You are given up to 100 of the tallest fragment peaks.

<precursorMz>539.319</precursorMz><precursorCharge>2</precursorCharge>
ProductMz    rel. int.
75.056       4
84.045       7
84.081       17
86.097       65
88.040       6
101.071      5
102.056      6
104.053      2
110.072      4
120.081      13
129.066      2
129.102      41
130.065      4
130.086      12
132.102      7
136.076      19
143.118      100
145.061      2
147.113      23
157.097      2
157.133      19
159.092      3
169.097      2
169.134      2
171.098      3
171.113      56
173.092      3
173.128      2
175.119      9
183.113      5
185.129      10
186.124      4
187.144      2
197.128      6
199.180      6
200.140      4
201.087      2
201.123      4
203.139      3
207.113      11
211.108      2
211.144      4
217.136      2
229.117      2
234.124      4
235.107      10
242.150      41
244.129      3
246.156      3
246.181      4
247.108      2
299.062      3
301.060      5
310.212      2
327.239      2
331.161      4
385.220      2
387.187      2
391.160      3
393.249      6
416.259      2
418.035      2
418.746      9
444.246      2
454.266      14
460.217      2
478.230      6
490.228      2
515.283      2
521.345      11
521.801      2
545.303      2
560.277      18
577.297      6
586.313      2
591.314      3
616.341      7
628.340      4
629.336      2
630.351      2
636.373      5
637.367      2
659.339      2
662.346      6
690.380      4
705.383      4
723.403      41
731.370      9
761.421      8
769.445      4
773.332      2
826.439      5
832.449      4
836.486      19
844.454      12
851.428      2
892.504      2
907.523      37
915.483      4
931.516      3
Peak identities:
| m/z | ion |
|---|---|
| 147.11 | y1+ |
| 246.18 | y2+ |
| 393.25 | y3+ |
| 521.35 | y4+ |
| 636.37 | y5+ |
| 723.40 | y6+ |
| 836.49 | y7+ |
| 418.75 | y7++ |
| 907.52 | y8+ |
| 454.27 | y8++ |
| 171.11 | b2+ |
| 242.15 | b3+ |
| 832.45 | b8+ |
| 931.52 | b9+ |
| 129.10 | y1-H2O+ |
| 130.09 | y1-NH3+ |
| 143.12 | a2+ |
| 157.13 | internal IA-CO |
| 173.13 | internal LS-CO |
| 183.11 | internal LS-H2O |
| 185.13 | internal IA |
| 201.12 | internal LS |
| 244.13 | internal DK |
| 331.16 | internal SDK |
| 387.19 | internal ALSD |
| 444.25 | internal LSDK |
| 478.23 | internal SDKF |
| 84.08 | imm K-NH3 |
| 86.10 | imm L/I |
| 88.04 | imm D |
| 120.08 | imm F |
Candidate peptides:
* GIALSDKFVK	secure
Formula: C50H84N12O14 | Calculated monoisotopic mass: 1076.6230 Da | Explained intensity: 66% | Measured neutral mass: 1076.623 Da

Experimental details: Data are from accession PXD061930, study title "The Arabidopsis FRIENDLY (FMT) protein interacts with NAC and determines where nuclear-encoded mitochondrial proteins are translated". The sample under study is from Arabidopsis thaliana. Conditions of this sample: material: seedlings; time: 8 days growth, 6 h biotin labelling; medium: liquid medium; extract: streptavidin-purified biotinylated proteins, on-bead trypsin digest. Protease used: trypsin. Instrument for these spectra: Q Exactive Plus.